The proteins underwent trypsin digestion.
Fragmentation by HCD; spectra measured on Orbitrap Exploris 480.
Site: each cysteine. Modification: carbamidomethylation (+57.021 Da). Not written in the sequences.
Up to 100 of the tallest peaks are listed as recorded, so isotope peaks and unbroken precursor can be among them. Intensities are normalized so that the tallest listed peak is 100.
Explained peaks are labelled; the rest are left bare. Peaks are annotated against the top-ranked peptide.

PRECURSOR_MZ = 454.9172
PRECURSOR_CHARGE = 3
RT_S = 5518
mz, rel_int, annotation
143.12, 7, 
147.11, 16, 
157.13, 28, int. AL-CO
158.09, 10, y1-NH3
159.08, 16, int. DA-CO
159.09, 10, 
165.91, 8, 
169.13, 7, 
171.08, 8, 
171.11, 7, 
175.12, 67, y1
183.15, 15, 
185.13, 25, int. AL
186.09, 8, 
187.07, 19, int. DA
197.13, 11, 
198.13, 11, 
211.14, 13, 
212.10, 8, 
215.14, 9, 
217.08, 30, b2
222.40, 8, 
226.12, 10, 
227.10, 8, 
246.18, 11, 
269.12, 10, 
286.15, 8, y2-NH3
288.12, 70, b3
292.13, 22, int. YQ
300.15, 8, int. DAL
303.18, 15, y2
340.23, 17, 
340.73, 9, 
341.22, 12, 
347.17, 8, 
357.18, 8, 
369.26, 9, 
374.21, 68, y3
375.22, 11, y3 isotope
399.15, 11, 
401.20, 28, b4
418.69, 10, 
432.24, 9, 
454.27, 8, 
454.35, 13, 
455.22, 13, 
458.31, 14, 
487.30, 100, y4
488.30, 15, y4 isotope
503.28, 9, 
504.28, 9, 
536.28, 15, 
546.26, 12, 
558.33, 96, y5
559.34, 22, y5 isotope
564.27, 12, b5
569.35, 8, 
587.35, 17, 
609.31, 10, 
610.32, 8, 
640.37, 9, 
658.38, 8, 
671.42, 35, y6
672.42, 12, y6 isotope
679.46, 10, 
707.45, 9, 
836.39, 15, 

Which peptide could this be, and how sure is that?
TDALYQLALAQR [0.99]